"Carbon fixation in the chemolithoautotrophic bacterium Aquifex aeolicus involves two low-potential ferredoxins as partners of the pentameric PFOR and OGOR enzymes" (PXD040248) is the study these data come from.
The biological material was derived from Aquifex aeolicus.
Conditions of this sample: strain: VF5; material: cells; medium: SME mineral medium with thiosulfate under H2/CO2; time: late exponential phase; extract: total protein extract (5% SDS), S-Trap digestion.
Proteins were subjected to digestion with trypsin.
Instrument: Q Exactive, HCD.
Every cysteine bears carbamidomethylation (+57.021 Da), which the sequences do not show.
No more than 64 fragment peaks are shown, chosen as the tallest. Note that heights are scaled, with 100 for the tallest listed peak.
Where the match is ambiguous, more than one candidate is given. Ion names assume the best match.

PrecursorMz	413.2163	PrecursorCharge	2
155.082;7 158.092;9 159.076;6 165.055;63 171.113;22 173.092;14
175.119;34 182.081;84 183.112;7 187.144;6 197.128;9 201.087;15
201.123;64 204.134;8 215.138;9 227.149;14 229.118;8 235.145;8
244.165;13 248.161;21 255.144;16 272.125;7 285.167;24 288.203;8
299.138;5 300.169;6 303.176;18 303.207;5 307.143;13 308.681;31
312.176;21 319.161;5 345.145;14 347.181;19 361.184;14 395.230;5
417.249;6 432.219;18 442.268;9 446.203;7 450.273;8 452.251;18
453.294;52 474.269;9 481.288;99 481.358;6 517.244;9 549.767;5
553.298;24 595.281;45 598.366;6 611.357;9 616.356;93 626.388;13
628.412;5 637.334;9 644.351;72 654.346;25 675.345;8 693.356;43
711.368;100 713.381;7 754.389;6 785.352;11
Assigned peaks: y1 +Y (182.08) | y2 +Y (345.15) | y6 (754.39) | b3 +AGR (285.17) | b5 +PV (481.29) | b6 +Y (644.35) | a5 (453.29) | a6 (616.36)
Potential peptides: {"AGRPVYY": 0.85}
PTMs: none
Theoretical neutral mass: 824.4181 Da
Backbone bonds with an ion: 4 of 6
Organism: Aquifex aeolicus
Precursor neutral mass: 824.418 Da
Order not shown by the fragments: G2-R3, P4-V5